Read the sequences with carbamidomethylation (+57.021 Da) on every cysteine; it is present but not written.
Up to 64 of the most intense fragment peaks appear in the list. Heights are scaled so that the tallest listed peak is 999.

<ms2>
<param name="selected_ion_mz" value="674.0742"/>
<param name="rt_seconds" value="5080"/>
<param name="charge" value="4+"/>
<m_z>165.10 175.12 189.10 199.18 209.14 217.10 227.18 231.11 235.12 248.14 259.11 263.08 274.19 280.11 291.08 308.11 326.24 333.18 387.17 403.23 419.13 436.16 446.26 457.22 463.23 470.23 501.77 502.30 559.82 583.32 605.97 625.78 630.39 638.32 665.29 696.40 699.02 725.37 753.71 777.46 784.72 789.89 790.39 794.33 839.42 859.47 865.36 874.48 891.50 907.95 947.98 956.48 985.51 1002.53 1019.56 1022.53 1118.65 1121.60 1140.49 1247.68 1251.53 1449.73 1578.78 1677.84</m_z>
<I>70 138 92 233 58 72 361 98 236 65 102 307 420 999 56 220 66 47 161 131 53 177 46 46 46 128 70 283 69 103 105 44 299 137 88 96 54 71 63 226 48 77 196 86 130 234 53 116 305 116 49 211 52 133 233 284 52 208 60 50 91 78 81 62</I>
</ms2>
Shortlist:
1. CFQFQAPHVESDEVQNFKVEVR	0.99
Formula: C119H177N33O37S
Error: -1.0 ppm
Precursor neutral mass: 2692.268 Da
Order taken from the database: C1-F2, F4-A6, S11-D12
Annotated peaks: 175.12 -> y1+ | 274.19 -> y2+ | 403.23 -> y3+ | 502.30 -> y4+ | 630.39 -> y5+ | 777.46 -> y6+ | 891.50 -> y7+ | 446.26 -> y7++ | 1019.56 -> y8+ | 559.82 -> y9++ | 1247.68 -> y10+ | 1449.73 -> y12+ | 725.37 -> y12++ | 1578.78 -> y13+ | 789.89 -> y13++ | 1677.84 -> y14+ | 839.42 -> y14++ | 907.95 -> y15++ | 956.48 -> y16++ | 308.11 -> b2+ | 436.16 -> b3+ | 874.48 -> y7-NH3+ | 1002.53 -> y8-NH3+ | 501.77 -> y8-NH3++ | 419.13 -> b3-NH3+ | 280.11 -> a2+ | 235.12 -> PH internal | 463.23 -> PHVE internal
Probably co-isolated: LLVYYILHGEK [z=2] - 227.18 -> b2+ | 326.24 -> b3+ | 333.18 -> y3+ | 470.23 -> y4+ | 583.32 -> y5+ | 696.40 -> y6+ | 859.47 -> y7+ | 1022.53 -> y8+ | 1121.60 -> y9+

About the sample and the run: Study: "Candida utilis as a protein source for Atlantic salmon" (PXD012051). The biological material was derived from Salmo salar. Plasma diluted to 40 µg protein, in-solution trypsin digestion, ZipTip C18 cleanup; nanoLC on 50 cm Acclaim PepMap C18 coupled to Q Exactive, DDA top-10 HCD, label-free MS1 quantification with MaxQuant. Sample details: material: blood plasma. Digested with trypsin. For these measurements the instrument was Q Exactive.